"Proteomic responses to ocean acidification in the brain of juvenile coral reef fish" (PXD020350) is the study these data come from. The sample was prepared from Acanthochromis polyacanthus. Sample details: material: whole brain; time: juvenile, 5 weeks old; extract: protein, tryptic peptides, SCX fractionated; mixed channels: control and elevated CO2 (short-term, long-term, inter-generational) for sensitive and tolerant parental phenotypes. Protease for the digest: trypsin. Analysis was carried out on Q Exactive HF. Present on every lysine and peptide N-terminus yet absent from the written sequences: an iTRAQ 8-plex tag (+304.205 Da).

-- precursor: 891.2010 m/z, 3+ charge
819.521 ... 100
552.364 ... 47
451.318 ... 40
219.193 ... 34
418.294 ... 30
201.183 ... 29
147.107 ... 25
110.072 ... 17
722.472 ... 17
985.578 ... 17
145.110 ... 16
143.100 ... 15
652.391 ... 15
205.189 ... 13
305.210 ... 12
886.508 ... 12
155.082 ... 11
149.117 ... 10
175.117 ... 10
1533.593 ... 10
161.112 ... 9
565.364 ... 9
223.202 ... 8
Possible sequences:
  IFSPHVVNLTLVDLPGITK | 99%
Mods: only the fixed ones | Calculated monoisotopic mass: 2670.5934 Da | Error: -4.6 ppm | Explained intensity: 64% | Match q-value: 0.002
Fragment annotation:
| m/z | ion |
|---|---|
| 451.318 | y1 +K |
| 552.364 | y2 +T |
| 722.472 | y4 +GI |
| 819.521 | y5 +P |
| 418.294 | b1 +I |
| 565.364 | b2 +F |
| 652.391 | b3 +S |
| 886.508 | b5 +PH |
| 985.578 | b6 +V |
| 155.082 | PG internal |
| 110.072 | imm H |
| 305.210 | cleaved tag |